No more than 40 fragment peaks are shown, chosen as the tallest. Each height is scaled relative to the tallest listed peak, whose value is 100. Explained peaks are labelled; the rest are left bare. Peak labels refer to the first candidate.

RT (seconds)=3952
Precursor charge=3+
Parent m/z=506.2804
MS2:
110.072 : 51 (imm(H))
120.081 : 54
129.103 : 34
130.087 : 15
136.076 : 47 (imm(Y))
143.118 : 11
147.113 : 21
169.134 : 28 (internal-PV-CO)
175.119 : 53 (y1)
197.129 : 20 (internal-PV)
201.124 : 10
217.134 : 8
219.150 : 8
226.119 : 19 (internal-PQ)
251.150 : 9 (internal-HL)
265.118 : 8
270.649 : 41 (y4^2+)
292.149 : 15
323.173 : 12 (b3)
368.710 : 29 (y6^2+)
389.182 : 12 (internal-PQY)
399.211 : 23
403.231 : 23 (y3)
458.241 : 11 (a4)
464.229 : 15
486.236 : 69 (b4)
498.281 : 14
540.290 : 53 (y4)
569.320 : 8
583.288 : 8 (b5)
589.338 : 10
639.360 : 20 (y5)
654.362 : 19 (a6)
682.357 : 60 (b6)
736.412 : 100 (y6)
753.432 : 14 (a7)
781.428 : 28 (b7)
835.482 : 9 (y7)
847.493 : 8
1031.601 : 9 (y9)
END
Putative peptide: PPQYPVVPVHLDR
Reliability: confident
Mods: none
Theoretical neutral mass: 1515.8198 Da
Mass error: -0.3 ppm
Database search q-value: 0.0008
Source protein: Non-secretory ribonuclease (RNASE2, P10153)
Location: 147-159
Observed mass: 1515.819 Da
Residues whose order the peaks leave open: P1-Q3, L11-D12

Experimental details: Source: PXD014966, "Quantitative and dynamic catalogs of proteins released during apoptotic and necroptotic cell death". Organism of origin: Homo sapiens. Sample conditions: time: 3 h; method: label-free. Protease: trypsin. Acquired with HCD fragmentation.